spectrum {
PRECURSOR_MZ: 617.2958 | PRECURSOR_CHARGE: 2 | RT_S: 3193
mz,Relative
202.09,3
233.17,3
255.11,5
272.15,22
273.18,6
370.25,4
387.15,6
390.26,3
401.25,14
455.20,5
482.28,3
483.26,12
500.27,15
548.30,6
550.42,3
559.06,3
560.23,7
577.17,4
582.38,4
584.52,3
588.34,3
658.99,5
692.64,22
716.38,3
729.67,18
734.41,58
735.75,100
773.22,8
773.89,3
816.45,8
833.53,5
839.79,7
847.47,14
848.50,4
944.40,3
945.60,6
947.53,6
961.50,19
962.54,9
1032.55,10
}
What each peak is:
y2	272.15
y3	401.25
y4	548.30
y6	734.41
y7	847.47
y8	961.50
y9	1032.55
y10++	560.23
b2	202.09
b3	273.18
b4	387.15
b5	500.27
b8	833.53
y5-NH3	588.34
y6-H2O	716.38
b3-H2O	255.11
b4-NH3	370.25
b5-H2O	482.28
b5-NH3	483.26
b8-NH3	816.45
y7 M+1	848.50
Peptide: NSANIEGFEPR - almost certain, 99%
Modified residues: none | Calculated monoisotopic mass: 1232.5786 Da | Error: -1.2 ppm | Bonds covered: 8 of 10 | Protein: LemA family protein (mhp347, Q600V7) | Protein positions: 9-19 | Taxon: Mesomycoplasma hyopneumoniae

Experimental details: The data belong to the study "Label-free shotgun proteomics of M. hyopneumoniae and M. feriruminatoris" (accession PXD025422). Species in the dataset: Mesomycoplasma hyopneumoniae 232 and Mycoplasma feriruminatoris. The sample: strain: 232; material: cells; medium: Hayflick medium without glucose with 0.5% sodium pyruvate; time: 48 h growth. Enzymatic digestion was performed using trypsin. These are CID spectra acquired on LTQ Orbitrap Velos. Low-resolution MS/MS; allow 0.5 m/z on fragment masses.